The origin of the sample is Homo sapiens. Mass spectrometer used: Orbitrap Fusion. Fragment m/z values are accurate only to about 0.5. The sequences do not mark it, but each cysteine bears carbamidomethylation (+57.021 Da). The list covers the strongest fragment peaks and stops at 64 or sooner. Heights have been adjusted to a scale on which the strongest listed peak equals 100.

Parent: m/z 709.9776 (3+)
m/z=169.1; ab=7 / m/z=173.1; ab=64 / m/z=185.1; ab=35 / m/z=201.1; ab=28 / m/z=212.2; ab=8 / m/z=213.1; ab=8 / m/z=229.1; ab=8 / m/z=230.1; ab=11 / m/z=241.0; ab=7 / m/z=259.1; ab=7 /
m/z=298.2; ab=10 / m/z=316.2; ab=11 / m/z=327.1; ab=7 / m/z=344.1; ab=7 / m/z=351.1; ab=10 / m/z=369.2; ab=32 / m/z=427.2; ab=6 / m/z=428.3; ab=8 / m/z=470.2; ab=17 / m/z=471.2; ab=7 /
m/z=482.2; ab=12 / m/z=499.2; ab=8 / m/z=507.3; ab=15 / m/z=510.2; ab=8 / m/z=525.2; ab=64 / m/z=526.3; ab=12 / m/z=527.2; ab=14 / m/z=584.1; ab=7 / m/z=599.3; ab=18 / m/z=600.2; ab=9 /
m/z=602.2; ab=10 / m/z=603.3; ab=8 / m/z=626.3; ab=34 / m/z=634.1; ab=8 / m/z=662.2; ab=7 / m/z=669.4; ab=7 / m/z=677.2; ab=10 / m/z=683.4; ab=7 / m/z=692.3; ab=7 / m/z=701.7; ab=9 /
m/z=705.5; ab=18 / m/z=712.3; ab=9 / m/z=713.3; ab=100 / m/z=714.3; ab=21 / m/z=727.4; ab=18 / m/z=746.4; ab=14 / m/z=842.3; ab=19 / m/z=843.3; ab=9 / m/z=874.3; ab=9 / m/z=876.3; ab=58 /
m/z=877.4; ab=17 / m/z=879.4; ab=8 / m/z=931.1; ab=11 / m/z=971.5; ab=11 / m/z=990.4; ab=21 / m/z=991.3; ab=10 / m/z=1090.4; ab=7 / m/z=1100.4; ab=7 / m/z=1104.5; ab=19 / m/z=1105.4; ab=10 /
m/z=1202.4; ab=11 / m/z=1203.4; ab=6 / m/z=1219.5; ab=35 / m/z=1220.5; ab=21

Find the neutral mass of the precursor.
The m/z less the proton mass (1.00728), all multiplied by 3, is 2126.911 Da.

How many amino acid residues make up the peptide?
It contains 19 residues.

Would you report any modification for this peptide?
Yes, it has a heavy SILAC label on R19.

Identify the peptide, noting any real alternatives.
LSEGSQPAEEEEDQETPSR[+10.0083]
Reliability: 0.99

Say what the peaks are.
y1 +R[+10.0083] = 185.1, y3 +PS = 369.2, y4 +T = 470.2, y5 +E = 599.3, y6 +Q = 727.4, y7 +D = 842.3, y8 +E = 971.5, y9 +E = 1100.4, b2 +LS = 201.1, b6 = 602.2, b13^2+ = 701.7, y3-H2O = 351.1, b13-H2O^2+ = 692.3, a2 = 173.1, y4 isotope = 471.2, y5 isotope = 600.2, y7 isotope = 843.3